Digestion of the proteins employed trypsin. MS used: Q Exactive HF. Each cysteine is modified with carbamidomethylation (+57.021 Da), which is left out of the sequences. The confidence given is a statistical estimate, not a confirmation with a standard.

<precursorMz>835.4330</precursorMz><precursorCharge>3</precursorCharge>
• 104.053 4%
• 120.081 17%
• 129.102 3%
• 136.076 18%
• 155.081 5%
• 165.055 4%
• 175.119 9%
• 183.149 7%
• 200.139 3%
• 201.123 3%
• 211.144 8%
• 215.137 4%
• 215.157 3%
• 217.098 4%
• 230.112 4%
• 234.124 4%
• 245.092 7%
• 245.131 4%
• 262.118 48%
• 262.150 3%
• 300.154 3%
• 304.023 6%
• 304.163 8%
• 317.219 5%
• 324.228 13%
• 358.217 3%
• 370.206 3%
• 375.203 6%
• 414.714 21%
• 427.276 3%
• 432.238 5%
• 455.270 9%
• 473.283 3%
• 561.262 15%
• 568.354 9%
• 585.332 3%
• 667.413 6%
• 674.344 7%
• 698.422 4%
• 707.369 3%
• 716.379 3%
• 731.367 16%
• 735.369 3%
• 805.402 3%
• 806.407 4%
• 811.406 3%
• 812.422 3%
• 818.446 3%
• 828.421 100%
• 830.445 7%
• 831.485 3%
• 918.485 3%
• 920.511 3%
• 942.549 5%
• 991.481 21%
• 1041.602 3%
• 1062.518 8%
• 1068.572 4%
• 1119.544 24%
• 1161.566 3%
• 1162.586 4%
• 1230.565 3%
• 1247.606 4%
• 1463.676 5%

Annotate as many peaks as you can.
175.119 y1 +R, 304.163 y2 +E, 561.262 y5 +GAE, 674.344 y6 +L, 731.367 y7 +G, 828.421 y8 +P, 414.714 y8^2, 991.481 y9 +Y, 1062.518 y10 +A, 1119.544 y11 +G, 1247.606 y12 +Q, 1463.676 y14 +DT, 262.118 b2 +FN, 375.203 b3 +I, 585.332 b5 +PI, 698.422 b6 +L, 942.549 b8 +ML, 1041.602 b9 +V, 1230.565 y12-NH3, 245.092 b2-NH3, 234.124 a2, 155.081 int PG, 183.149 int IP-CO, 211.144 int IP, 230.112 int TQ, 245.131 int LM, 324.228 int IPI, 358.217 int ILM, 455.270 int PILM, 568.354 int PILML, 104.053 imm(M), 120.081 imm(F), 136.076 imm(Y)

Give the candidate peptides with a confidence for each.
1. FNIPILMLVDTQGAYPGLGAEER | 99%